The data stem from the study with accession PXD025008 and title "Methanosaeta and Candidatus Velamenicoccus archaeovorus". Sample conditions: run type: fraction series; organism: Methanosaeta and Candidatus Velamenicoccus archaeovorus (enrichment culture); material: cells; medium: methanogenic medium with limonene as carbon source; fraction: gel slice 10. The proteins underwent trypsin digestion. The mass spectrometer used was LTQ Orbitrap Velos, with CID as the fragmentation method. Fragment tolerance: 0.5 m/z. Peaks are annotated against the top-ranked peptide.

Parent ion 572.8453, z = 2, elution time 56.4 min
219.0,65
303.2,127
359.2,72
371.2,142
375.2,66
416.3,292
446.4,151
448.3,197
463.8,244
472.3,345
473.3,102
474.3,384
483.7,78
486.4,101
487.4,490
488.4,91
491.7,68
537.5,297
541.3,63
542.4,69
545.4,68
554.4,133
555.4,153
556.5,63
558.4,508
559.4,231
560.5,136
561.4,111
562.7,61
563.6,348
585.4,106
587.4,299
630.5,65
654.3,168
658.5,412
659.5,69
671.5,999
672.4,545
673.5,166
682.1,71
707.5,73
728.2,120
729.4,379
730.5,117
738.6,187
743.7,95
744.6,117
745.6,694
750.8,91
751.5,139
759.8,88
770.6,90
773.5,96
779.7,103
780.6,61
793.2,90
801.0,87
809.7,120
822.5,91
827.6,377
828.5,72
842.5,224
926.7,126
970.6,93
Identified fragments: 303.2 (y2 +QR), 416.3 (y3 +I), 487.4 (y4 +A), 558.4 (y5 +A), 671.5 (y6 +L), 770.6 (y7 +V), 827.6 (y8 +G), 926.7 (y9 +V), 463.8 (y9++), 537.5 (y10++ +F), 375.2 (b4), 474.3 (b5 +V), 587.4 (b6 +L), 658.5 (b7 +A), 729.4 (b8 +A), 842.5 (b9 +I), 970.6 (b10 +Q), 541.3 (y5-NH3), 446.4 (a5), 630.5 (a7), 563.6 (p-H2O++), 488.4 (y4 isotope), 559.4 (y5 isotope), 659.5 (b7 isotope), 672.4 (y6 isotope), 730.5 (b8 isotope), 828.5 (y8 isotope)
Proposed peptide: AFVGVLAAIQR
Certainty: near certain
Calculated mass: 1143.6764 Da | Intensity explained: 60% | Bond coverage: 10 of 10 | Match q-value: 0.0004 | Neutral mass: 1143.676 Da | Stretches of unproven order: none